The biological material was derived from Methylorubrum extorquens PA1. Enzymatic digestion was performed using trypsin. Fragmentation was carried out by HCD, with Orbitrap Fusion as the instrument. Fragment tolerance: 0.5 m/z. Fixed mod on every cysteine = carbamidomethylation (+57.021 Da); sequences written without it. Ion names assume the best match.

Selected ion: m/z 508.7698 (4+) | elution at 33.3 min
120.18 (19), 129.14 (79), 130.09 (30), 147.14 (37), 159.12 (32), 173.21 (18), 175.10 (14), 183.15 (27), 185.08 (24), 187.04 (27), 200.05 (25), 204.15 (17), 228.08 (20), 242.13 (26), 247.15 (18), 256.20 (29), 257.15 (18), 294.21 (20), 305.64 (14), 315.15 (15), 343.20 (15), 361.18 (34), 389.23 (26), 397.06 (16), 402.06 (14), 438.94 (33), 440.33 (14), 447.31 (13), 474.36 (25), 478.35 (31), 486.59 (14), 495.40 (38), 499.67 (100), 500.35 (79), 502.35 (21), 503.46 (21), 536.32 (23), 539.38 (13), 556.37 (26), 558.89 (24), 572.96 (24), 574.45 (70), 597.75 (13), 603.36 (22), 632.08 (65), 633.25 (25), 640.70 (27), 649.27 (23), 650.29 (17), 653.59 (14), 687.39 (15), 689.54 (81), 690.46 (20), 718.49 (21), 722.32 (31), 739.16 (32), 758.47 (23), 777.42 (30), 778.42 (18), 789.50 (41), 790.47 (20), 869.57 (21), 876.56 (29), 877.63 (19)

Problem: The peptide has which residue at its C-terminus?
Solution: K = lysine.

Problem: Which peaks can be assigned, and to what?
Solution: 129.14 y1-H2O+, 147.14 y1+, 204.15 y2+, 242.13 b2+, 315.15 y3-H2O+, 389.23 y8++, 438.94 y9++, 495.40 y10++, 500.35 b14+++, 539.38 b5-NH3+, 556.37 b5+, 574.45 y12++, 632.08 y13++, 649.27 y7+, 689.54 y14++, 739.16 y15++, 777.42 y8+, 876.56 y9+, 877.63 y9+ 13C

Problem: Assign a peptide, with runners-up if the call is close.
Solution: IKSVQVDDSAIVKDGSGEGK
Match confidence: secure, 99%
Next best: none close

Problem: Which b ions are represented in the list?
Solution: b2, b5 and b14.